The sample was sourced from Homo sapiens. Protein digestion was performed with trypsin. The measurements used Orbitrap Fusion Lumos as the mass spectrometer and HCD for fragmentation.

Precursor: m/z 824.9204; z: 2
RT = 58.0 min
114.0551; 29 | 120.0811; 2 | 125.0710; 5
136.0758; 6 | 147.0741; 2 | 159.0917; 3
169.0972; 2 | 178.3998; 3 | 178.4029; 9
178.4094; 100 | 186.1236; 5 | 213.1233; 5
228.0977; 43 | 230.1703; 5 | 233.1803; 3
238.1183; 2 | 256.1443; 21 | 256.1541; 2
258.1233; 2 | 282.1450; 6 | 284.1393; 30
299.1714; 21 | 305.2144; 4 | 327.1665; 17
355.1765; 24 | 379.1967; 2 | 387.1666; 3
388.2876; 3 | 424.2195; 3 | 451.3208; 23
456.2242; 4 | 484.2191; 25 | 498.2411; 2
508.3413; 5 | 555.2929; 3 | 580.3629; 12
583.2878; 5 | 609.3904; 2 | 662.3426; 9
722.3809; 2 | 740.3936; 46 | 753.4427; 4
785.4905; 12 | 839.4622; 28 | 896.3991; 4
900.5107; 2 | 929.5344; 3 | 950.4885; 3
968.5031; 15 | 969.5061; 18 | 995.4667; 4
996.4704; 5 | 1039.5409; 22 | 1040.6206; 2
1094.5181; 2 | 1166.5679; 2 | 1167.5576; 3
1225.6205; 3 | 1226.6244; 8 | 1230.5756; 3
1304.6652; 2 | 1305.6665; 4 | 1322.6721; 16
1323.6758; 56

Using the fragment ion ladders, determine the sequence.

Precursor record: m/z 824.9204 | charge 2+ | neutral mass 1647.826 Da.

y series, C-terminal residue first, counted from water plus a proton (19.018):
y1 451.3208: +432.3030 = K(+304.21)
y2 580.3629: +129.0421 = E
y3 740.3936: +160.0307 = C(+57.02)
y4 839.4622: +99.0686 = V
y5 968.5031: +129.0409 = E
y6 1039.5409: +71.0378 = A
y7 1225.6205: +186.0796 = W
y8 1322.6721: +97.0516 = P
From the final y ion to the whole peptide (MH+): 326.16 = a gap, left open

In the b series, reading runs from the N-terminus and begins at a proton (1.007):
b1 114.0551: +113.0478 = A with the terminal +42.01
b2 228.0977: +114.0426 = N
b3 327.1665: +99.0688 = V
b4 424.2195: +97.0530 = P

We match the spectrum to [+42.0106]-ANVPWAEVC[+57.0215]EK[+304.2071], calculated mass 1647.825 Da.

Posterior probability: 99%
Marked peaks: y1 (451.3208) | y2 (580.3629) | y3 (740.3936) | y4 (839.4622) | y5 (968.5031) | y6 (1039.5409) | y7 (1225.6205) | y8 (1322.6721) | b1 (114.0551) | b2 (228.0977) | b3 (327.1665) | b4 (424.2195) | y3-H2O (722.3809) | y5-H2O (950.4885) | y8-H2O (1304.6652) | a3 (299.1714) | internal PW-CO (256.1443) | internal WA (258.1233) | internal PW (284.1393) | internal PWA (355.1765) | internal WAE (387.1666) | internal PWAE (484.2191) | internal PWAEV (583.2878) | imm. W (159.0917) | whole tag (305.2144) | y5 isotope (969.5061)